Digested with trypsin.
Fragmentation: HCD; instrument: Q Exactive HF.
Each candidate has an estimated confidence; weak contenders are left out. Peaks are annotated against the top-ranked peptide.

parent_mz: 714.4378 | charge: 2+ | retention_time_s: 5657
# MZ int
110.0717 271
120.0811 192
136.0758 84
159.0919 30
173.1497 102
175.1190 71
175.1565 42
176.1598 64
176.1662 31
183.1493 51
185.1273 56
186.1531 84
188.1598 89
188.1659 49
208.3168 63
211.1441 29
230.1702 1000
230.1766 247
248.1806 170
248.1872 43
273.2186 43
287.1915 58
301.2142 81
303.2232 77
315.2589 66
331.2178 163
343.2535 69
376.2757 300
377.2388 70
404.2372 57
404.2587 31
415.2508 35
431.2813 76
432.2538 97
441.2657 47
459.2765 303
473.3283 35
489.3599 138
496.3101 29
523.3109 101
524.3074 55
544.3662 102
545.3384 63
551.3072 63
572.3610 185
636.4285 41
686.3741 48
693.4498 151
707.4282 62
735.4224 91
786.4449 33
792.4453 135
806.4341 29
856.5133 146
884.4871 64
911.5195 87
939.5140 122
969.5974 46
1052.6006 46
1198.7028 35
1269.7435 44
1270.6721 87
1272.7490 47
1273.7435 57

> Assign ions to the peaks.
imm F: 120.0811
imm Y: 136.0758
tag ion: 230.1702
a1: 303.2232
b1: 331.2178
y1: 376.2757
a2: 431.2813
b2-H2O: 441.2657
b2: 459.2765
y2: 489.3599
a3: 544.3662
b3: 572.3610
y3: 636.4285
y4: 693.4498
a4: 707.4282
b4: 735.4224
b5: 792.4453
y5: 856.5133
a6: 911.5195
b6: 939.5140
y6: 969.5974
b7: 1052.6006

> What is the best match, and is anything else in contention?
[+229.1629]-TQLYGFLK[+229.1629] - firm, 99%

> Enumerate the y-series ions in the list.
y1, y2, y3, y4, y5 and y6.

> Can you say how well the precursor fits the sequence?
Using the theoretical m/z of 714.4368, one obtains an error of +1.4 ppm.

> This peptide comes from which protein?
GRIP and coiled-coil domain-containing protein 2 (GCC2, Q8IWJ2), residues 757 to 764.

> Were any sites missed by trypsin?
It has none.